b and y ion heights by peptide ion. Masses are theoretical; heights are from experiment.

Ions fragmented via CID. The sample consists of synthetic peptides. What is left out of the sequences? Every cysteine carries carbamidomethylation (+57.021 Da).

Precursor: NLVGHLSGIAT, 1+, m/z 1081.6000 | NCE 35
891.505 -> I=999 (b9)
962.542 -> I=869 (b10)
634.367 -> I=240 (b6)
778.421 -> I=150 (b8)
721.399 -> I=130 (b7)
755.405 -> I=130 (y8)
521.283 -> I=70 (b5)
854.473 -> I=70 (y9)
698.383 -> I=50 (y7)
967.557 -> I=20 (y10)
561.324 -> I=10 (y6)

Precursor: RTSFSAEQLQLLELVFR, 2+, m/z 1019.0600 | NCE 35
1258.752 -> I=999 (y10)
1503.780 -> I=999 (b13)
534.340 -> I=943 (y4)
779.368 -> I=860 (b7)
1148.569 -> I=416 (b10)
1863.001 -> I=416 (b16)
1881.012 -> I=389 (y16)
907.427 -> I=333 (b8)
1261.654 -> I=333 (b11)
752.394 -> I=305 (b13^2+)
1374.738 -> I=305 (b12)
631.330 -> I=278 (b11^2+)
1130.693 -> I=278 (y9)
889.551 -> I=250 (y7)
1715.933 -> I=250 (b15)
890.486 -> I=222 (y15^2+)
1458.832 -> I=222 (y12)
1616.864 -> I=222 (b14)
1387.794 -> I=194 (y11)
1779.964 -> I=194 (y15)
776.466 -> I=166 (y6)
1545.864 -> I=166 (y13)
650.326 -> I=139 (b6)
579.289 -> I=111 (b5)
663.382 -> I=111 (y5)
421.256 -> I=83 (y3)
492.257 -> I=83 (b4)
510.759 -> I=83 (b9^2+)
565.850 -> I=83 (y9^2+)
574.788 -> I=83 (b10^2+)
687.872 -> I=83 (b12^2+)
1692.932 -> I=83 (y14)
322.187 -> I=55 (y2)
932.004 -> I=55 (b16^2+)
1020.511 -> I=55 (b9)
808.936 -> I=28 (b14^2+)

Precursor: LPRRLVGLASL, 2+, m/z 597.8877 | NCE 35
541.346 -> I=999 (y10^2+)
532.340 -> I=110 (b10^2+)
523.346 -> I=70 (b4)
488.824 -> I=50 (b9^2+)
492.819 -> I=50 (y9^2+)
219.134 -> I=30 (y2)
396.764 -> I=30 (b7^2+)
453.306 -> I=30 (b8^2+)
828.530 -> I=30 (y8)
368.253 -> I=10 (b6^2+)